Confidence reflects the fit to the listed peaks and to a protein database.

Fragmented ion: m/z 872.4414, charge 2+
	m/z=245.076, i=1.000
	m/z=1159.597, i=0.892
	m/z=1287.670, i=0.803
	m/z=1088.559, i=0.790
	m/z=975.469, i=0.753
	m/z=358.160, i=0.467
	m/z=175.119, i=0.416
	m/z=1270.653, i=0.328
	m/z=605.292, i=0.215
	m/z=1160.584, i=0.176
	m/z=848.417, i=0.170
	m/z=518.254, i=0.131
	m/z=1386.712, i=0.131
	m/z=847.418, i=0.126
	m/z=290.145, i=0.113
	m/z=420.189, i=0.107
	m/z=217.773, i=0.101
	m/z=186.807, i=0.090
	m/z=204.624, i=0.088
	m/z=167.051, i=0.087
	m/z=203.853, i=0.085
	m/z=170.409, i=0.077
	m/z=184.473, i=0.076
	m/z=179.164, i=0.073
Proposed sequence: DELVQALQEISVEDR
Conf.: confident, 99%
Theoretical neutral mass: 1742.8687 Da
Error: -0.2 ppm
Intensity explained: 80%
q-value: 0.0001
Labelled peaks: 175.12 (y1); 245.08 (b2); 290.15 (y2); 358.16 (b3); 518.25 (y4); 605.29 (y5); 847.42 (y7); 975.47 (y8); 1088.56 (y9); 1159.60 (y10); 1287.67 (y11); 1386.71 (y12)

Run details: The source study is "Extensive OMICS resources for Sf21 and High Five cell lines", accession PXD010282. Species listed for the study: Spodoptera frugiperda and Trichoplusia ni. The sample: strain: High Five; material: cells; extract: tryptic peptides, high pH reversed-phase prefractionated; method: MaxQuant Andromeda peak list, HCD FTMS. Proteolysis was carried out with trypsin. Processing: isotope clusters collapsed and converted to charge 1; other peaks left as measured.